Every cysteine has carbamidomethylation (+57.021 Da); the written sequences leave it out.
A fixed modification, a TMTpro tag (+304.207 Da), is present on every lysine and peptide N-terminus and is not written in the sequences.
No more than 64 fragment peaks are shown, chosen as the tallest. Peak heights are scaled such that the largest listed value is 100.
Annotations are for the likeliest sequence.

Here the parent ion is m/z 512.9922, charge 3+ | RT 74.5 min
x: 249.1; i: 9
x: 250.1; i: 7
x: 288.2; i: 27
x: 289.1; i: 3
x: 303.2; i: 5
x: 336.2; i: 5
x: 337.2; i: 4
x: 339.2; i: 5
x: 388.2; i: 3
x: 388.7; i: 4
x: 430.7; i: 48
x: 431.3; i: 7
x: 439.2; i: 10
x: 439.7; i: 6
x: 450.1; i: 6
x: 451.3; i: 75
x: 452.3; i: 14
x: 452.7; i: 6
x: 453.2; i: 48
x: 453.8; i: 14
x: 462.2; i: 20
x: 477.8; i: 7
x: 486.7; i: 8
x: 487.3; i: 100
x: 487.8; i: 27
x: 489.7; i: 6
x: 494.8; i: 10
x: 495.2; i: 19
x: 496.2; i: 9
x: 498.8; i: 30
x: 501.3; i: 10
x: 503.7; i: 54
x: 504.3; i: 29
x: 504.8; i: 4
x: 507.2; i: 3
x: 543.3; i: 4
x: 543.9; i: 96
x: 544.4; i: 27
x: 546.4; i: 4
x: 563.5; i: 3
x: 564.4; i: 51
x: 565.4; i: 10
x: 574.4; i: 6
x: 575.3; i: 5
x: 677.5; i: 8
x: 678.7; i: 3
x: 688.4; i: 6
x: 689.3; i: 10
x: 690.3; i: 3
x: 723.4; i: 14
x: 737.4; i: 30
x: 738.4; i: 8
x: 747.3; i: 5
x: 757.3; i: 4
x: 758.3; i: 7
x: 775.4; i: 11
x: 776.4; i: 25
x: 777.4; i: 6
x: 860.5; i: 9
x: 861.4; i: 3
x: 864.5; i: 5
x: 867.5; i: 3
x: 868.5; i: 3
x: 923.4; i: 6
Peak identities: y1+ +K = 451.3, y2+ +I = 564.4, y3+ +L = 677.5, y6++ +GGL = 453.2, b6+ = 747.3, b7+ +L = 860.5, b7++ = 430.7, b8++ +L = 487.3, b9++ +I = 543.9, y2-H2O+ = 546.4, y1+ isotope = 452.3, y2+ isotope = 565.4, y3+ isotope = 678.7, b7+ isotope = 861.4
Best candidate: ADAAGGLLIK
Reliability: 99%
Modified residues: only the fixed ones | Theoretical neutral mass: 1535.9532 Da | Precursor mass error: +1.0 ppm | Matched intensity: 46% | Backbone bonds with an ion: 5 of 9 | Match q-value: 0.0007 | Precursor neutral mass: 1535.955 Da

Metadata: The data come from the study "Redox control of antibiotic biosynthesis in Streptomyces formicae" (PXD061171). organism=Streptomyces formicae. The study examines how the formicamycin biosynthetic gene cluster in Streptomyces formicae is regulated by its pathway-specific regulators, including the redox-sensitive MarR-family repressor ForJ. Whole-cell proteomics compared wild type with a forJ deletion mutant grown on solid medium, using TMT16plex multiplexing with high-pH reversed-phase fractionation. Conditions of this sample: material: whole-cell biomass; medium: SFM agar; time: 5 days growth. Digest: trypsin. Tandem mass spectra were obtained on Orbitrap Eclipse by means of CID fragmentation. Fragment m/z values are accurate only to about 0.5.